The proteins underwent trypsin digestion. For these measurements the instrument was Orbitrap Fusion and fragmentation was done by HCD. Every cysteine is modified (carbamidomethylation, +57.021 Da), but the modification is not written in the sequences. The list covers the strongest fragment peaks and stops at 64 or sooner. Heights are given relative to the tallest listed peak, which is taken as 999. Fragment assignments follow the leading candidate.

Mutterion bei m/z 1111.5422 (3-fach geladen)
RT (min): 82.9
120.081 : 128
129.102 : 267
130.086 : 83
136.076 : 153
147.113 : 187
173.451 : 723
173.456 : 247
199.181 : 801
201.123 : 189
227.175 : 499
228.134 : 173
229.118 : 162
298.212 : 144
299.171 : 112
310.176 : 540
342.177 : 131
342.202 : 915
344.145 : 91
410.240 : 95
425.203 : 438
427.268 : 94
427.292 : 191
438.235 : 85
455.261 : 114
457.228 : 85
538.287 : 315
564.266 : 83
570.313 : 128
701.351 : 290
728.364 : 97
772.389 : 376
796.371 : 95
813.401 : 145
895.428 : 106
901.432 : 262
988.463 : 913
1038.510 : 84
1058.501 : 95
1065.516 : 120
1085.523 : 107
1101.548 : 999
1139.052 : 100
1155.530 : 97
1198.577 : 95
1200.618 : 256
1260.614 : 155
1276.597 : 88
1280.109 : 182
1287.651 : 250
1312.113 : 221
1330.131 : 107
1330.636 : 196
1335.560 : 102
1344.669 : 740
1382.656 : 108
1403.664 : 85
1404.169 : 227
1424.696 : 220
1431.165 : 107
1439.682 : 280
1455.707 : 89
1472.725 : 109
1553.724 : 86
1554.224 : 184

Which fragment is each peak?
147.113 = y1 +K, 310.176 = y2 +Y, 425.203 = y3 +D, 538.287 = y4 +L, 701.351 = y5 +Y, 772.389 = y6 +A, 901.432 = y7 +E, 988.463 = y8 +S, 1101.548 = y9 +L, 1200.618 = y10 +V, 1287.651 = y11 +S, 1344.669 = y12 +G, 1472.725 = y13 +Q, 1065.516 = y19++, 1139.052 = y20++ +F, 1260.614 = y23++ +GSV, 1553.724 = y28++, 227.175 = b2 +LL, 342.202 = b3 +D, 570.313 = b5 +ID, 813.401 = b7 +NE, 895.428 = b16++, 129.102 = y1-H2O, 130.086 = y1-NH3, 342.177 = y5-H2O++, 1455.707 = y13-NH3, 1431.165 = y26-NH3++, 796.371 = b7-NH3, 1038.510 = b10-H2O, 199.181 = a2, 201.123 = internal LS, 229.118 = internal LD, 344.145 = internal DID, 457.228 = internal LDID, 120.081 = immonium F, 136.076 = immonium Y, 1554.224 = y28++ isotope

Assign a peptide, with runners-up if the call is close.
1. LLDIDNEGSVFKDDLDAQGSVLSEAYLDYK (confident, 99%)